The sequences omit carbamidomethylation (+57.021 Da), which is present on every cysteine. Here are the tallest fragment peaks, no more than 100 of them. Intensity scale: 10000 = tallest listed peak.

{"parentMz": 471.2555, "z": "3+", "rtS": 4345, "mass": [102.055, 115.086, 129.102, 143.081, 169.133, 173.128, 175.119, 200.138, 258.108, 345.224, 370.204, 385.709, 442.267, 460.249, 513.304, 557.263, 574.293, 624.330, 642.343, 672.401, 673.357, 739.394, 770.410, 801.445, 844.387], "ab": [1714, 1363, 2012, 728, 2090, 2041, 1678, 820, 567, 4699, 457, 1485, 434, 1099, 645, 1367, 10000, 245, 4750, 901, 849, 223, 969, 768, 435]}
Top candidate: AKLEAEPVNDGLR
Certainty: 99%
PTMs: none
Calculated monoisotopic mass: 1410.7467 Da
Bond coverage: 9 of 12
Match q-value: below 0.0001
Protein's organism: Pseudomonas putida
Peaks accounted for:
574.293,y5
642.343,b6
345.224,y3
102.055,immonium E
175.119,y1
385.709,y7++
557.263,y5-NH3
460.249,y4
770.410,y7
673.357,y6
200.138,b2
513.304,b5
370.204,b7++
442.267,b4
624.330,b6-H2O
739.394,b7

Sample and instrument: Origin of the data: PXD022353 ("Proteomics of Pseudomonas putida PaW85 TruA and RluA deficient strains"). Source species: Pseudomonas putida KT2440. Conditions of this sample: strain: PaW85 (KT2440 isogenic); material: whole cells; genotype: truA deletion; medium: M9 glucose + casamino acids; time: mid-log phase. Protein digestion was performed with trypsin. For these measurements the instrument was LTQ Orbitrap XL.